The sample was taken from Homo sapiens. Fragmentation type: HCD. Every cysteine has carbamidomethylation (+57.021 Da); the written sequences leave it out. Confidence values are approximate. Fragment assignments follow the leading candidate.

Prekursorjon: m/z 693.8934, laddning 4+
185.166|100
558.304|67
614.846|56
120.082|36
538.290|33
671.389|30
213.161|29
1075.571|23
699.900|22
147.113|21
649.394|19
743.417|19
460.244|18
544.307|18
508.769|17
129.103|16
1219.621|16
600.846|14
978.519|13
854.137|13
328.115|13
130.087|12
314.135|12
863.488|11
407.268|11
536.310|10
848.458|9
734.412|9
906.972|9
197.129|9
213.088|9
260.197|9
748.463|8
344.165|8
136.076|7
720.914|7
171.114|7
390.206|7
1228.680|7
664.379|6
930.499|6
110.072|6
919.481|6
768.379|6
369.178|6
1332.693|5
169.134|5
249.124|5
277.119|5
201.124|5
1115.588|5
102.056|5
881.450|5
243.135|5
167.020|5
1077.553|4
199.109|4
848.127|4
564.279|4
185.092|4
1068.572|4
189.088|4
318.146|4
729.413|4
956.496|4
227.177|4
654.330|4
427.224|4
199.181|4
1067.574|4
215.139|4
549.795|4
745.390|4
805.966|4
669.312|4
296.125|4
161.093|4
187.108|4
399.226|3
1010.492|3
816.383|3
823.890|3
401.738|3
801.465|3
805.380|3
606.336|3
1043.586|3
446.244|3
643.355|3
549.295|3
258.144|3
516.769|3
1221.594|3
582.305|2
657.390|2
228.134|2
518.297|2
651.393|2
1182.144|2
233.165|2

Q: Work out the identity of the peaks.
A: y1 = 147.11 | y2 = 260.20 | y3 = 407.27 | y4 = 536.31 | y5 = 649.39 | y6 = 748.46 | y7 = 863.49 | y8 = 978.52 | y9 = 1075.57 | y9++ = 538.29 | y11 = 1219.62 | y23+++ = 854.14 | b2 = 213.16 | b11 = 1228.68 | b11++ = 614.85 | b12++ = 664.38 | y1-H2O = 129.10 | y1-NH3 = 130.09 | y4-H2O = 518.30 | y16-NH3++ = 848.46 | b11-NH3++ = 606.34 | a2 = 185.17 | PV-CO internal = 169.13 | LG internal = 171.11 | SP internal = 185.09 | PV internal = 197.13 | PT internal = 199.11 | IL-CO internal = 199.18 | PD internal = 213.09 | LE-CO internal = 215.14 | IL internal = 227.18 | LE internal = 243.14 | EF-CO internal = 249.12 | LGS internal = 258.14 | EF internal = 277.12 | PTD-H2O internal = 296.13 | PTD internal = 314.14 | PDD internal = 328.12 | LEF internal = 390.21 | IPTD internal = 427.22 | PTDIH internal = 564.28 | PDDVLE internal = 669.31 | immonium E = 102.06 | immonium H = 110.07 | immonium F = 120.08

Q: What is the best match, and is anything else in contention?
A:
* VIPTDIHQRAPVILGSPDDVLEFLK (almost certain, 99%)